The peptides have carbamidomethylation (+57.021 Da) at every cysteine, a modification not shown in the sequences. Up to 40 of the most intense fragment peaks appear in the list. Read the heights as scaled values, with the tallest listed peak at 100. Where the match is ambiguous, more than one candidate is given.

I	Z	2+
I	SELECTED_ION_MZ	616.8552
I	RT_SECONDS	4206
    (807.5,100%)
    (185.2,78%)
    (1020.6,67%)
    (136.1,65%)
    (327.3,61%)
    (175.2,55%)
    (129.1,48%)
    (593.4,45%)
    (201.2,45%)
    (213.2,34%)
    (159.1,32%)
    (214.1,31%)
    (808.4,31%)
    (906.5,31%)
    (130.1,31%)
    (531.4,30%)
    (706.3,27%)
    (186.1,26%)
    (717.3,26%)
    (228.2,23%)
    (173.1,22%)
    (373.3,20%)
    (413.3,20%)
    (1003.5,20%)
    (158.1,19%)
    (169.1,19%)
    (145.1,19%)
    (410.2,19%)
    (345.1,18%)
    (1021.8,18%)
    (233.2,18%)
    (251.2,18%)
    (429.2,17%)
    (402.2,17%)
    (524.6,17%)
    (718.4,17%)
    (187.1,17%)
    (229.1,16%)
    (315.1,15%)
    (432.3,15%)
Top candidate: VLNVTLTSVMR
Match probability: 99%
Also possible: -
Molecular formula: C53H97N15O16S
Bond coverage: 5 of 10
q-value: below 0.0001
Organism: Mycolicibacterium smegmatis
Neutral mass: 1231.696 Da
Order not shown by the fragments: V1-L2, T5-L6, T7-M10
Fragment annotation: {"158.1": "y1-NH3", "175.2": "y1", "185.2": "a2", "213.2": "b2", "327.3": "b3", "593.4": "y5", "807.5": "y7", "808.4": "y7 isotope", "906.5": "y8", "1003.5": "y9-NH3", "1020.6": "y9", "1021.8": "y9 isotope"}

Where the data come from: The sample comes from Mycolicibacterium smegmatis. Cells grown in 7H9 to OD600 0.8, lysed by lysozyme, bead-beating and sonication; proteins run briefly on SDS-PAGE, in-gel trypsin digestion; nanoLC on Orbitrap Fusion, HCD, label-free. Experimental condition: material: whole cells; medium: Middlebrook 7H9; time: mid-exponential phase (OD600 0.8); genotype: wild type. Digestion protease: trypsin. MS used: Orbitrap Fusion. Expect fragment mass errors of up to 0.5 m/z.